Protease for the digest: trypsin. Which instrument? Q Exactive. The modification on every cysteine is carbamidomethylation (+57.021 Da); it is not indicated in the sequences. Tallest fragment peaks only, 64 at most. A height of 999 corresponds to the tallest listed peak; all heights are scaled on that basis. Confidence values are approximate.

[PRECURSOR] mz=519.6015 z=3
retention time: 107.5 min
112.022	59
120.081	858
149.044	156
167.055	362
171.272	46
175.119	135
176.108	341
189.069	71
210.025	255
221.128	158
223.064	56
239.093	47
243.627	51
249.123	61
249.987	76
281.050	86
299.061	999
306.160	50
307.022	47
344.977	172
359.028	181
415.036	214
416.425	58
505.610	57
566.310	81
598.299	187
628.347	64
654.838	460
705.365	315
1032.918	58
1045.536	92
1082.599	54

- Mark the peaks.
  175.119 -> y1 +R, 306.160 -> y2 +M, 566.310 -> y4 +FL, 598.299 -> y9^2, 654.838 -> y10^2 +L, 705.365 -> y11^2 +T, 249.123 -> b2 +FT, 221.128 -> a2, 120.081 -> F immonium

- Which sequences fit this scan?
  FTLTRQDEFLMR, probability 99%

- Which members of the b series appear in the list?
  b2.

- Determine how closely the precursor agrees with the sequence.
  The m/z calculates to 519.6012, so the error is +0.6 ppm.

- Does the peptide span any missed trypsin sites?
  The sequence shows 1: after R5.